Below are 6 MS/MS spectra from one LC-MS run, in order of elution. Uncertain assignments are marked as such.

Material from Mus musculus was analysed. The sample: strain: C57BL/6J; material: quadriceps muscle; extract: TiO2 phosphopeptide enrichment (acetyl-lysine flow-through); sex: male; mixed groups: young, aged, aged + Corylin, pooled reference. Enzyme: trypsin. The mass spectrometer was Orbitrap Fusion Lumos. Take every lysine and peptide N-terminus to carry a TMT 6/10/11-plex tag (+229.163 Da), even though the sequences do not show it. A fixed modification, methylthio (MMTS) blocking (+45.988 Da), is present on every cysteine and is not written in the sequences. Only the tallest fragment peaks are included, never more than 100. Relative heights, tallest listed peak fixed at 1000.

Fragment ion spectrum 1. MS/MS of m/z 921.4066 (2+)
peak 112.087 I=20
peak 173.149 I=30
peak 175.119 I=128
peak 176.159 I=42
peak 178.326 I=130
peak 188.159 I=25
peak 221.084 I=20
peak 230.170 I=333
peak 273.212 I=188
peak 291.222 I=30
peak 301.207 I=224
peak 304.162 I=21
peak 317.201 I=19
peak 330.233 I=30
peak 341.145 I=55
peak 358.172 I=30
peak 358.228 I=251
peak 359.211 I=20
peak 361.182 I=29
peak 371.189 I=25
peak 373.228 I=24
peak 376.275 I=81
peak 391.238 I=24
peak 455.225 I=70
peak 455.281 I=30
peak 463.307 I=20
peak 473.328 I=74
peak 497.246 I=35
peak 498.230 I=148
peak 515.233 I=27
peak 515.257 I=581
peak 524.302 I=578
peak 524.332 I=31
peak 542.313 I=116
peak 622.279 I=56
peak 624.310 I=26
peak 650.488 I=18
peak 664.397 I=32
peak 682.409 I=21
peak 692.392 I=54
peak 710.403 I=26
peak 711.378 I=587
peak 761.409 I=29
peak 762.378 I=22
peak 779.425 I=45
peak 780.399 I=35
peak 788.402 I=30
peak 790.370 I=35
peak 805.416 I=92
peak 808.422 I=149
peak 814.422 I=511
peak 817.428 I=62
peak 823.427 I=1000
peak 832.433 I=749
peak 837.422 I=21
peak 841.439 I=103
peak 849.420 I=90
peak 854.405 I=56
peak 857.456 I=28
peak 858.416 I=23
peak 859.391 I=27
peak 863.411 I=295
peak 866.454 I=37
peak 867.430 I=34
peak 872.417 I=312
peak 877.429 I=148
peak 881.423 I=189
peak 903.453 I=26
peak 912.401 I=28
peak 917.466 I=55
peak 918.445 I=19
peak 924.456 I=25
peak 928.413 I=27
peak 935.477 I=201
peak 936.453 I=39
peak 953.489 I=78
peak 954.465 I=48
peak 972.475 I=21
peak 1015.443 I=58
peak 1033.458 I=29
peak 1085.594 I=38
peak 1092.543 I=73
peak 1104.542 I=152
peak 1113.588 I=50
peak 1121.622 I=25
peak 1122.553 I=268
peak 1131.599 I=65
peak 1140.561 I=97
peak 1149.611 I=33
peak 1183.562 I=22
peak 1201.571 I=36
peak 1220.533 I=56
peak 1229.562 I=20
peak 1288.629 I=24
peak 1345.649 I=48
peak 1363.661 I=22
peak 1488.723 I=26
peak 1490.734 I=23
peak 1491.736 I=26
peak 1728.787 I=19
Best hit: AGPS(ph)PASSS(ph)PVPGGER
Reliability: near certain
Formula: C68[13C]4H119N20[15N]O31P2
Species: Mus musculus
Precursor neutral mass: 1840.799 Da
Order not fixed by the main ion series: P5-A6, S7-S9, P10-V11, P12-G13
Fragment assignments:
175.119 → y1
304.162 → y2
361.182 → y3
515.257 → y5
711.378 → y7
1220.533 → y12
301.207 → b1
358.228 → b2
455.281 → b3
622.279 → b4
790.370 → b6
497.246 → y5-H2O
498.230 → y5-NH3
780.399 → y8-H3PO4
867.430 → y9-H3PO4
954.465 → y10-H3PO4
1122.553 → y12-H3PO4
524.302 → b4-H3PO4
692.392 → b6-H3PO4
779.425 → b7-H3PO4
859.391 → b7-H2O
866.454 → b8-H3PO4
1033.458 → b9-H3PO4
273.212 → a1
330.233 → a2
762.378 → a6
872.417 → p-H3PO4 2+
912.401 → p-H2O 2+
341.145 → PGGE internal
112.087 → immonium R-NH3
230.170 → tag ion

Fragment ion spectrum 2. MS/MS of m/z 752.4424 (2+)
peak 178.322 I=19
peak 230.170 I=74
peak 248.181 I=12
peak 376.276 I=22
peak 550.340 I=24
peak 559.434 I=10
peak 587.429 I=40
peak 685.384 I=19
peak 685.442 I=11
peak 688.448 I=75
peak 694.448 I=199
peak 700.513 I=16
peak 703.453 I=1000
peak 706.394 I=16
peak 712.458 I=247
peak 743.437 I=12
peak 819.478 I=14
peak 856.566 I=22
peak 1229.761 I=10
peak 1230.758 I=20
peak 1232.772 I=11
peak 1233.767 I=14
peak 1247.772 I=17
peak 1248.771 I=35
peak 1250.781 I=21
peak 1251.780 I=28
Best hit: KLSS(ph)SSK
Reliability: toss-up
Alternative assignments: KLS(ph)SSSK (toss-up)
The site of the modification is ambiguous.
Species: Mus musculus
Precursor neutral mass: 1502.870 Da
Fragment assignments (top candidate):
376.276 → y1
550.340 → y3
587.429 → b1
700.513 → b2
706.394 → y5-H3PO4
819.478 → y6-H3PO4
856.566 → b4-H3PO4
559.434 → a1
703.453 → p-H3PO4 2+
743.437 → p-H2O 2+
230.170 → tag ion

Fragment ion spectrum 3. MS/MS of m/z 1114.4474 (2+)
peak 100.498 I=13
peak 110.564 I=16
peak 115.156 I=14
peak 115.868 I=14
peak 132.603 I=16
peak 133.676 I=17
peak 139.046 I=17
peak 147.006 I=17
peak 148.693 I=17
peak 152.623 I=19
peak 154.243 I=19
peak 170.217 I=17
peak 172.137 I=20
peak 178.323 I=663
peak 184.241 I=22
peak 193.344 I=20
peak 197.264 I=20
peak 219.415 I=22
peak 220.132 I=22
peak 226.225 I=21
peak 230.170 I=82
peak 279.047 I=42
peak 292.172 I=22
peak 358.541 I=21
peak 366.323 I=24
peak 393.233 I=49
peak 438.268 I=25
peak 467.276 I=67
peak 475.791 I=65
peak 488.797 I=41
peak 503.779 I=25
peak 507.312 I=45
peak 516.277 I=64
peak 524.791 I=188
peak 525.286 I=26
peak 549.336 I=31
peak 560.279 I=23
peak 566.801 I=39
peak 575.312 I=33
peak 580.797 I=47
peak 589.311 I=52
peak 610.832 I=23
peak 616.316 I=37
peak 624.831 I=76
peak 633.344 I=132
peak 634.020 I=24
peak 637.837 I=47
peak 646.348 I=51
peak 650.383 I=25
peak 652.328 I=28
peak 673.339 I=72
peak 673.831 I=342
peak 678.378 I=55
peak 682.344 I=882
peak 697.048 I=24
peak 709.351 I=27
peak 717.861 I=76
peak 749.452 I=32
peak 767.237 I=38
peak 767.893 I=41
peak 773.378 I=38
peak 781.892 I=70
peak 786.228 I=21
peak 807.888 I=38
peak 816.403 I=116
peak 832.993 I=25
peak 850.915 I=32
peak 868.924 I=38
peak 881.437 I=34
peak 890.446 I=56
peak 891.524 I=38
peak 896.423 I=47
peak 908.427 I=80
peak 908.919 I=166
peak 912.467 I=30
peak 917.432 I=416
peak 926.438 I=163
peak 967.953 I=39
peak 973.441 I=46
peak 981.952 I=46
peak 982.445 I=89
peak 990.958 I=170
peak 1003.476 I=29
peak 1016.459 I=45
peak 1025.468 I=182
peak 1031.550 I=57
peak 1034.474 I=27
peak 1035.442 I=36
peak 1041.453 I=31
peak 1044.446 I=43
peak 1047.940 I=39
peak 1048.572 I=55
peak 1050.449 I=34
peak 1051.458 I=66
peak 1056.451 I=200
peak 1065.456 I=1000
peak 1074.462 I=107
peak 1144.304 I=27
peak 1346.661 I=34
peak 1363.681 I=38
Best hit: YREVRDEADAQS(ph)SDEC
Reliability: likely
Alternative assignments: YREVRDEADAQSS(ph)DEC (long shot)
The site of the modification is ambiguous.
Species: Mus musculus
Precursor neutral mass: 2226.880 Da
Fragment assignments (top candidate):
393.233 → b1
549.336 → b2
678.378 → b3
1048.572 → b6
624.831 → b8 2+
1363.681 → b9
682.344 → b9 2+
717.861 → b10 2+
781.892 → b11 2+
279.047 → y2-H2O
767.237 → y7-H3PO4
1031.550 → b6-NH3
616.316 → b8-NH3 2+
1346.661 → b9-NH3
673.339 → b9-H2O 2+
673.831 → b9-NH3 2+
709.351 → b10-NH3 2+
773.378 → b11-NH3 2+
816.403 → b12-H3PO4 2+
917.432 → b14-H3PO4 2+
981.952 → b15-H3PO4 2+
650.383 → a3
1065.456 → p-H3PO4 2+
230.170 → tag ion
982.445 → b15-H3PO4 2+ 13C

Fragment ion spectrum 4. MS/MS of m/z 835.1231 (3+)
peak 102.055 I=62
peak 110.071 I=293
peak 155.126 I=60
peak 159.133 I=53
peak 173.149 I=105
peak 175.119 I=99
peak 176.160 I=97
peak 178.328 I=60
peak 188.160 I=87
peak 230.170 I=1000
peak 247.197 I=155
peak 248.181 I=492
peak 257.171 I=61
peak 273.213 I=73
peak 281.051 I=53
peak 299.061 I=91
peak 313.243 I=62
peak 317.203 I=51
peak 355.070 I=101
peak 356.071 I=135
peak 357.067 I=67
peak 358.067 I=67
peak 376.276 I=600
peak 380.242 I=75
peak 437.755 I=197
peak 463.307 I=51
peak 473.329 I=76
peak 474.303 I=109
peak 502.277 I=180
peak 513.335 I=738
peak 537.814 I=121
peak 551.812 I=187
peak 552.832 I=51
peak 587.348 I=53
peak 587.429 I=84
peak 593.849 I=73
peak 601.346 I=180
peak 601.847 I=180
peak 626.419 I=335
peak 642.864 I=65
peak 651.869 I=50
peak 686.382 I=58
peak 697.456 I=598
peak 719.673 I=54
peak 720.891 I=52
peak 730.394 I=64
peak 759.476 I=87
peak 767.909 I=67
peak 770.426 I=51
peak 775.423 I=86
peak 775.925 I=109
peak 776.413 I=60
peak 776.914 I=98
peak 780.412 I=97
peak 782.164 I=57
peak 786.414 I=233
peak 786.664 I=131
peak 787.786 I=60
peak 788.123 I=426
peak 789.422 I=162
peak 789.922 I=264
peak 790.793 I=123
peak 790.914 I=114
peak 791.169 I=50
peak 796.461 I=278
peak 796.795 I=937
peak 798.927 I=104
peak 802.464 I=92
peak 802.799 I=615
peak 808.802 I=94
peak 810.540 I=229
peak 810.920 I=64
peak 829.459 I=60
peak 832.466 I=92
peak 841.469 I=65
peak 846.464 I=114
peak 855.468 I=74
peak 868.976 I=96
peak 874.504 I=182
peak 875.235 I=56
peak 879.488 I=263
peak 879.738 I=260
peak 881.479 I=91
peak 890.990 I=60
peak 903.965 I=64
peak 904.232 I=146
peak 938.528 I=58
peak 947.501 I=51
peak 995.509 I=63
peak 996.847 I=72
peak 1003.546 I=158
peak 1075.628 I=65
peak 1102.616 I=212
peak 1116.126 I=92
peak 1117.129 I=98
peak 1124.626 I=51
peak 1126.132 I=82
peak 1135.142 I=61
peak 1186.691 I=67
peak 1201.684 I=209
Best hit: KGDDEVVTS(ph)SHLAIHK
Reliability: likely
Alternative assignments: KGDDEVVT(ph)SSHLAIHK (long shot); KGDDEVVTSS(ph)HLAIHK (long shot)
The site of the modification is ambiguous.
Species: Mus musculus
Precursor neutral mass: 2502.347 Da
Fragment assignments (top candidate):
376.276 → y1
513.335 → y2
257.171 → y2 2+
626.419 → y3
697.456 → y4
810.540 → y5
474.303 → y6 2+
587.429 → b1
759.476 → b3
380.242 → b3 2+
874.504 → b4
437.755 → b4 2+
1003.546 → b5
502.277 → b5 2+
1102.616 → b6
551.812 → b6 2+
1201.684 → b7
601.346 → b7 2+
651.869 → b8 2+
903.965 → b12 2+
881.479 → y14-H3PO4 2+
642.864 → b8-H2O 2+
686.382 → b9-H3PO4 2+
802.464 → p-H3PO4 3+
102.055 → immonium E
110.071 → immonium H
230.170 → tag ion
601.847 → b7 2+ 13C

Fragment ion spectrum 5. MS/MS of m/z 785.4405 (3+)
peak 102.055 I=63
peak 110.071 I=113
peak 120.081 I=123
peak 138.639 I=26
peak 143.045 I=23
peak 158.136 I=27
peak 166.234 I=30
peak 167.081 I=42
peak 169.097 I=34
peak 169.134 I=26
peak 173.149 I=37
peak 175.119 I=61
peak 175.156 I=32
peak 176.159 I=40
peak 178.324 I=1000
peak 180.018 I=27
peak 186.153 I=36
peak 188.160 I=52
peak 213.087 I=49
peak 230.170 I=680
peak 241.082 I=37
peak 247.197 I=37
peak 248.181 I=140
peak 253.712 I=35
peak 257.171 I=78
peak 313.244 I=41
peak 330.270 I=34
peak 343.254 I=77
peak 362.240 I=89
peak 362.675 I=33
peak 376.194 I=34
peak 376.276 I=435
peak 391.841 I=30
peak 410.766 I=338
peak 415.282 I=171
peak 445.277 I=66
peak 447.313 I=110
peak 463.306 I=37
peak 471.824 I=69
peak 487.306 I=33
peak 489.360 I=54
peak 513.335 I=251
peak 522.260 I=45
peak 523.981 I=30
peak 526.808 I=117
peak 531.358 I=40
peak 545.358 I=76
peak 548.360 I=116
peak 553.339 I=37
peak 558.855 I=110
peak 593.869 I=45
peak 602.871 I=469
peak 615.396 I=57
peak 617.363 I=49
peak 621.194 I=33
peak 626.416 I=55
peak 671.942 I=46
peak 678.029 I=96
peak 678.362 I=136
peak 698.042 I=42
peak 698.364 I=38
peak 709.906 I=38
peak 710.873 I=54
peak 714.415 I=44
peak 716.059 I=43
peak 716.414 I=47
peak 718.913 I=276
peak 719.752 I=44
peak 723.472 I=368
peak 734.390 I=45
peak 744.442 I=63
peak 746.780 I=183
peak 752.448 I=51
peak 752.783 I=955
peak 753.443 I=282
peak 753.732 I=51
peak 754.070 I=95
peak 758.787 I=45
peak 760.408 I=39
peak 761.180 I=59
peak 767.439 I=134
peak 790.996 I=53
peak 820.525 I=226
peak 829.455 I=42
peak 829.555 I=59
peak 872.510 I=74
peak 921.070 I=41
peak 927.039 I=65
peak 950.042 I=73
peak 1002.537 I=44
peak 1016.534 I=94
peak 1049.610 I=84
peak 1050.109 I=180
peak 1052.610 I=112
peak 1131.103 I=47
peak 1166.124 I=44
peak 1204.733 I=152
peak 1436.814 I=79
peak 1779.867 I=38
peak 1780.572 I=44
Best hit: LKELFDYS(ph)PPLHK
Reliability: near certain
Formula: C100[13C]12H176N20[15N]3O29P
Species: Mus musculus
Precursor neutral mass: 2353.300 Da
Order not fixed by the main ion series: K2-E3, Y7-S8
Fragment assignments:
376.276 → y1
513.335 → y2
257.171 → y2 2+
626.416 → y3
723.472 → y4
362.240 → y4 2+
820.525 → y5
410.766 → y5 2+
343.254 → b1
829.555 → b3
415.282 → b3 2+
471.824 → b4 2+
545.358 → b5 2+
1204.733 → b6
602.871 → b6 2+
445.277 → y6-H3PO4 2+
1052.610 → y7-H3PO4
526.808 → y7-H3PO4 2+
463.306 → b4-NH3 2+
593.869 → b6-H2O 2+
1436.814 → b8-H3PO4
718.913 → b8-H3PO4 2+
767.439 → b9-H3PO4 2+
872.510 → b11-H3PO4 2+
752.783 → p-H3PO4 3+
487.306 → KE internal
102.055 → immonium E
110.071 → immonium H
120.081 → immonium F
230.170 → tag ion

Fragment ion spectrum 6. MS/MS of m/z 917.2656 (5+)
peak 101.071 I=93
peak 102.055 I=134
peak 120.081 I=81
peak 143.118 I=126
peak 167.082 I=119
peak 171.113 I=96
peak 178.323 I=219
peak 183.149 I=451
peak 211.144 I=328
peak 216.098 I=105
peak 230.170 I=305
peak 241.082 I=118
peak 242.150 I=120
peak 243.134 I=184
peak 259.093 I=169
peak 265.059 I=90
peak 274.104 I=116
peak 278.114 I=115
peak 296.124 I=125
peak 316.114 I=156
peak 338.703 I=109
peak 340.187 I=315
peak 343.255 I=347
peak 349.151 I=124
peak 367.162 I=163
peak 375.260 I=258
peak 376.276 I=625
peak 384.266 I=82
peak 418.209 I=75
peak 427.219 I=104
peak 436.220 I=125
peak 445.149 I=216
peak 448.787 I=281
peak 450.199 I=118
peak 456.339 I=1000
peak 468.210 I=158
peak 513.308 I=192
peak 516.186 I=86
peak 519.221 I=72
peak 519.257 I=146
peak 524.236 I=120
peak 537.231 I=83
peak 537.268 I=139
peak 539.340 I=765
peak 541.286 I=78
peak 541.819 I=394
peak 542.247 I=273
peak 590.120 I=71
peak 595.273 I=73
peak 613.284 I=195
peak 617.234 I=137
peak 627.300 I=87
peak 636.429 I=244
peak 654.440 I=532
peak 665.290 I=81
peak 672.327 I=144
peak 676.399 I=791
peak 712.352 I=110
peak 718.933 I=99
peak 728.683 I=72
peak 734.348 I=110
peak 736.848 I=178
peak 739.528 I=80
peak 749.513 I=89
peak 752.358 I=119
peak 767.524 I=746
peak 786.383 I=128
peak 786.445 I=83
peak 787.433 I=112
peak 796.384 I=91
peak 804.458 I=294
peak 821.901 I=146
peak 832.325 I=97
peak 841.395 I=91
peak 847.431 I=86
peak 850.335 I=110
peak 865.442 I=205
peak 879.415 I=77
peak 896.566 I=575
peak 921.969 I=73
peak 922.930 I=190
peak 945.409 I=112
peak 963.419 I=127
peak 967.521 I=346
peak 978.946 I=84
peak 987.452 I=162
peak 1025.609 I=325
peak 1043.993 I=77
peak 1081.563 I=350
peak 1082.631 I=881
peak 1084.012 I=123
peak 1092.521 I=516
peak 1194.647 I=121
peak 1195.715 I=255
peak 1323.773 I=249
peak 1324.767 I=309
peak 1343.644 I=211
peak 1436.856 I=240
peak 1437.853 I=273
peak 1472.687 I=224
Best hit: IIPTLEEGLQLPS(ph)PTATSQLPLESDAVECLNYQHYK
Reliability: likely
Alternative assignments: IIPTLEEGLQLPSPTATS(ph)QLPLESDAVECLNYQHYK (long shot); IIPTLEEGLQLPSPTAT(ph)SQLPLESDAVECLNYQHYK (long shot); IIPTLEEGLQLPSPT(ph)ATSQLPLESDAVECLNYQHYK (long shot)
The site of the modification is ambiguous.
Species: Mus musculus
Precursor neutral mass: 4581.292 Da
Fragment assignments (top candidate):
376.276 → y1
539.340 → y2
676.399 → y3
338.703 → y3 2+
804.458 → y4
967.521 → y5
1081.563 → y6
541.286 → y6 2+
1194.647 → y7
1343.644 → y8
672.327 → y8 2+
1472.687 → y9
736.848 → y9 2+
786.383 → y10 2+
821.901 → y11 2+
879.415 → y12 2+
922.930 → y13 2+
987.452 → y14 2+
1043.993 → y15 2+
1092.521 → y16 2+
728.683 → y16 3+
343.255 → b1
456.339 → b2
654.440 → b4
767.524 → b5
896.566 → b6
1025.609 → b7
1082.631 → b8
1195.715 → b9
1323.773 → b10
1436.856 → b11
786.445 → y4-H2O
787.433 → y4-NH3
978.946 → y14-NH3 2+
1084.012 → y16-NH3 2+
636.429 → b4-H2O
749.513 → b5-H2O
739.528 → a5
143.118 → GL-CO internal
171.113 → GL internal
183.149 → IP-CO internal
211.144 → IP internal
216.098 → SQ internal
241.082 → EE-H2O internal
242.150 → LQ internal
243.134 → LE internal
259.093 → EE internal
265.059 → PS(ph) internal
274.104 → SDA internal
278.114 → NY internal
316.114 → EEG internal
340.187 → PLE internal
427.219 → PLES internal
519.257 → LNYQ internal
542.247 → PLESD internal
613.284 → PLESDA internal
627.300 → PTLEEG internal
101.071 → immonium Q
102.055 → immonium E
230.170 → tag ion
1324.767 → b10 13C
1437.853 → b11 13C